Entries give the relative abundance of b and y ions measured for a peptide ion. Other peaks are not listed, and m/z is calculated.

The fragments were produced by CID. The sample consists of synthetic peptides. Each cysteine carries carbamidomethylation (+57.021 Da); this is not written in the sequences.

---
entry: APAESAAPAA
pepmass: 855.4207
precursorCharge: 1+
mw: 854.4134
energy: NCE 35
mz: [258.145, 329.182, 369.177, 456.209, 527.246, 598.283, 616.294, 687.331, 695.336, 766.373]
intensity: [0.030, 0.020, 0.040, 0.060, 0.240, 1.000, 0.010, 0.010, 0.040, 0.180]
annotation: ["y3", "y4", "b4", "b5", "b6", "b7", "y7", "y8", "b8", "b9"]

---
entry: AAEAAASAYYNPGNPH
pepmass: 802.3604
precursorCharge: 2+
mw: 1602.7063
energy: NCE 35
mz: [253.130, 272.124, 343.161, 367.172, 414.198, 424.194, 485.235, 521.247, 572.267, 635.290, 643.305, 731.323, 806.368, 961.416, 969.431, 1032.453, 1083.474, 1119.485, 1180.527, 1190.522, 1237.548, 1261.560, 1351.591, 1448.644]
intensity: [0.120, 0.020, 0.020, 0.080, 0.050, 0.050, 0.090, 1.000, 0.080, 0.690, 0.190, 0.020, 0.030, 0.720, 0.510, 0.230, 0.540, 0.320, 0.030, 0.150, 0.170, 0.040, 0.250, 0.020]
annotation: ["y2", "b3", "b4", "y3", "b5", "y4", "b6", "y5", "b7", "y6", "b8", "y14++", "b9", "y8", "b10", "y9", "b11", "y10", "b12", "y11", "b13", "y12", "b14", "b15"]

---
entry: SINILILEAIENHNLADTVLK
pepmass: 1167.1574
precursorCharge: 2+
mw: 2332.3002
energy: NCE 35
mz: [359.265, 428.250, 460.313, 541.334, 562.807, 575.340, 627.328, 646.377, 654.419, 683.870, 719.388, 730.909, 759.461, 767.503, 787.930, 840.452, 844.473, 873.504, 879.991, 896.545, 937.505, 953.536, 967.582, 988.028, 1010.563, 1037.563, 1067.099, 1080.666, 1094.105, 1123.641, 1124.606, 1209.709, 1253.648, 1323.752, 1366.733, 1437.770, 1460.811, 1566.812, 1574.854, 1679.896, 1687.938, 1758.975, 1792.980, 1874.002, 1906.064, 1975.049]
intensity: [0.034, 0.135, 0.472, 0.225, 0.034, 0.180, 0.090, 0.180, 0.180, 0.022, 0.056, 0.011, 0.236, 0.236, 0.090, 0.157, 0.348, 0.573, 0.236, 0.382, 0.056, 0.202, 0.596, 0.371, 0.663, 0.101, 0.214, 0.303, 0.157, 0.427, 0.921, 0.135, 1.000, 0.034, 0.843, 0.888, 0.270, 0.697, 0.202, 0.618, 0.247, 0.259, 0.270, 0.562, 0.112, 0.067]
annotation: ["y3", "b4", "y4", "b5", "y10++", "y5", "y11++", "y6", "b6", "y12++", "y13++", "b13++", "y7", "b7", "b14++", "y15++", "b15++", "y8", "b16++", "b8", "b17++", "y17++", "b9", "b18++", "y9", "b19++", "y19++", "b10", "b20++", "y20++", "y10", "b11", "y11", "b12", "y12", "y13", "b13", "y14", "b14", "y15", "b15", "b16", "y16", "b17", "y17", "b18"]